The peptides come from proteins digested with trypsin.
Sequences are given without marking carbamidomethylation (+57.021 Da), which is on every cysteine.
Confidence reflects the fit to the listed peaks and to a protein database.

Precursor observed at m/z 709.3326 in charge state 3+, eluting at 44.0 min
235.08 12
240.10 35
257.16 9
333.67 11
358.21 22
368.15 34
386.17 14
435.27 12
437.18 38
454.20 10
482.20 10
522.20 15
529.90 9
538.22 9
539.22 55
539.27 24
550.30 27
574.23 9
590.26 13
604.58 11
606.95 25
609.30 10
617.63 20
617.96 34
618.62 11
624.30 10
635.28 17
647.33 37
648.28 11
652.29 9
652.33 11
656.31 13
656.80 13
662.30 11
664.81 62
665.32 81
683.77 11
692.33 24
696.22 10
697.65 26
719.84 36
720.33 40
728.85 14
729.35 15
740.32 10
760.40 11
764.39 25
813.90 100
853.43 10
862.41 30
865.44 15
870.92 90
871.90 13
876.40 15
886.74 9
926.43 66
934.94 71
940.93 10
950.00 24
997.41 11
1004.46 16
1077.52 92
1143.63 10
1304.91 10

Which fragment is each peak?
{"435.27": "y3", "550.30": "y4", "665.32": "y5", "764.39": "y6", "865.44": "y7", "1077.52": "y9", "539.27": "y9++", "664.81": "y11++", "728.85": "y12++", "813.90": "y14++", "870.92": "y15++", "934.94": "y16++", "386.17": "b3", "647.33": "y5-H2O", "656.31": "y11-NH3++", "719.84": "y12-H2O++", "720.33": "y12-NH3++", "862.41": "y15-NH3++", "926.43": "y16-NH3++", "240.10": "b2-H2O", "368.15": "b3-H2O", "482.20": "b4-H2O", "539.22": "b5-H2O", "652.29": "b6-H2O", "729.35": "y12++ M+1"}

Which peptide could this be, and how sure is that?
EQQNGLQNHPDTVDDLFR
Estimated probability: 0.99

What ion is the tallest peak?
m/z: 813.90 | Ion: y14++ | Description: the last 14 residues (GLQNHPDTVDDLFR), charge 2+